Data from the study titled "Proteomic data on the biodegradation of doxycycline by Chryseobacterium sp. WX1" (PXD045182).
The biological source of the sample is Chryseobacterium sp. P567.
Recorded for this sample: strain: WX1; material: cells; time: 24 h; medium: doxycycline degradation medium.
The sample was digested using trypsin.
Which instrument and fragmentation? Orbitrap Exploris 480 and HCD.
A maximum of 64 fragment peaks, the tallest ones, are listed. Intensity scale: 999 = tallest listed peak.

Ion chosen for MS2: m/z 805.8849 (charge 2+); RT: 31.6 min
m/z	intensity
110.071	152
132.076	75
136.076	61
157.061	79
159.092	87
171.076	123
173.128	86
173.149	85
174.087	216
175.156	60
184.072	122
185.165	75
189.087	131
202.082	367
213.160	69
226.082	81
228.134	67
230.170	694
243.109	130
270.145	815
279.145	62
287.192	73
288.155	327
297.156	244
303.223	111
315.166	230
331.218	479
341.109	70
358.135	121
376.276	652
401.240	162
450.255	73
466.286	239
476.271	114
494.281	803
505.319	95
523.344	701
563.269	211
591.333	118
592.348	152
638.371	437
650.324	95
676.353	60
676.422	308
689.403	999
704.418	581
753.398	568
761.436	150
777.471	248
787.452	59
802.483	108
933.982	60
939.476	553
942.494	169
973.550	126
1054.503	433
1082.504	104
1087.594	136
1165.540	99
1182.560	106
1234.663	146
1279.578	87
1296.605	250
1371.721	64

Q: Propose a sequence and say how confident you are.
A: NSINQDWDDFK[TMT6plex]
Probability: 99%

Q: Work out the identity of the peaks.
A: 376.276 (y1); 523.344 (y2); 638.371 (y3); 753.398 (y4); 939.476 (y5); 1054.503 (y6); 1182.560 (y7); 1296.605 (y8); 202.082 (b2); 315.166 (b3); 1165.540 (y7-NH3); 1279.578 (y8-NH3); 184.072 (b2-H2O); 297.156 (b3-H2O); 174.087 (a2); 358.135 (internal-NQD); 159.092 (W immonium); 230.170 (intact tag)

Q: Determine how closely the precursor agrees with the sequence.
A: Computed m/z 805.8860, giving -1.4 ppm error.

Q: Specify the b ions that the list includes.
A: b2 and b3.

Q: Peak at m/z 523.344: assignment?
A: m/z 523.344 is due to y2, that is, the last 2 residues (FK), charge 1+.

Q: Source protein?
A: Alpha-2-macroglobulin domain-containing protein (EU348_02905, A0A411DIF3, Chryseobacterium indologenes), residues 1523 to 1533.